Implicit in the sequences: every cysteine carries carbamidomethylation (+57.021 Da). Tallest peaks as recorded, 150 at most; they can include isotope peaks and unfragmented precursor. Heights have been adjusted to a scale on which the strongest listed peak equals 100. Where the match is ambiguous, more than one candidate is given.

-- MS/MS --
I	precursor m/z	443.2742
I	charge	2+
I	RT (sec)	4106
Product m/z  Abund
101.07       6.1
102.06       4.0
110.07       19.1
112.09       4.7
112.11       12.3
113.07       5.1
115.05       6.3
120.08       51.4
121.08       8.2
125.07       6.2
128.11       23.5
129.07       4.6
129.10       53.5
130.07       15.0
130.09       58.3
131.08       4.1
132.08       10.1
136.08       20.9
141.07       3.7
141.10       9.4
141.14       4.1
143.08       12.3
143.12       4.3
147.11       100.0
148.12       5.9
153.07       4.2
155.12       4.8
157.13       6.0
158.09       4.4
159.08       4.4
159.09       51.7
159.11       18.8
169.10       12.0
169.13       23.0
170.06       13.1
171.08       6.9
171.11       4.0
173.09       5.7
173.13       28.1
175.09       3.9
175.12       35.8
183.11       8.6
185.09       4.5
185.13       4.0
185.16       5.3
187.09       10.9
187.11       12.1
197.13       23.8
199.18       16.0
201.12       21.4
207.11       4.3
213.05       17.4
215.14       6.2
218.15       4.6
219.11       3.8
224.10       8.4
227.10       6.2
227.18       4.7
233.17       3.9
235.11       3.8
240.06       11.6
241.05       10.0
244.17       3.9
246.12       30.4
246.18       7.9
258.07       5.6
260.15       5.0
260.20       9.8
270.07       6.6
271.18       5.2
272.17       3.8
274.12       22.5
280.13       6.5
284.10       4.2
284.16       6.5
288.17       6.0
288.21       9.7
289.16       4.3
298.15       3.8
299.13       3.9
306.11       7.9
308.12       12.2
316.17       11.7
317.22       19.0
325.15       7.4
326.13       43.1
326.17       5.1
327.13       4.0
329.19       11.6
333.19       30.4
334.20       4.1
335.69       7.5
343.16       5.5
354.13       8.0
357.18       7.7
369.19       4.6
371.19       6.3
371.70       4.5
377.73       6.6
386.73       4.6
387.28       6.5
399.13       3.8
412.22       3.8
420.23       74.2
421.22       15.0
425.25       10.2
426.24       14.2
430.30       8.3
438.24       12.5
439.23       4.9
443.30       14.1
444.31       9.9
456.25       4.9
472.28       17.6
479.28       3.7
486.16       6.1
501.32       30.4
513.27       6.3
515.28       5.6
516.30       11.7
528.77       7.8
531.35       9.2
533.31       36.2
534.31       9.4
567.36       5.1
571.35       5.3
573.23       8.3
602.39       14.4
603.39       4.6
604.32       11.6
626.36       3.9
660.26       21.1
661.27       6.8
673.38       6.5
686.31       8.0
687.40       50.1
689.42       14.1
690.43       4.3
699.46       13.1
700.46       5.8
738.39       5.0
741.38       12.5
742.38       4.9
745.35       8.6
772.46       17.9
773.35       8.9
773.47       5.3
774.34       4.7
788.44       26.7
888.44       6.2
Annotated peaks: 147.11 y(1), 130.09 y(1)-NH3, 129.10 y(1)-H2O, 197.13 b(2), 169.13 a(2), 317.22 y(3), 602.39 y(6), 689.42 y(7), 438.24 b(5)-H2O, 112.11 a(1), 260.20 y(2), 531.35 y(5), 430.30 y(4), 284.16 b(3), 148.12 y(1) 13C, 456.25 b(5), 603.39 y(6) 13C, 690.43 y(7) 13C, 626.36 b(7)
Sequence: (+26)-LGSATIGLK, low
Measured neutral mass: 884.534 Da

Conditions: Organism: Bombyx mori. Sample details: material: whole animal; time: pupa, day 3 post-pupation; stage: pupa. Enzyme: trypsin. Acquisition: HCD on Orbitrap Exploris 480.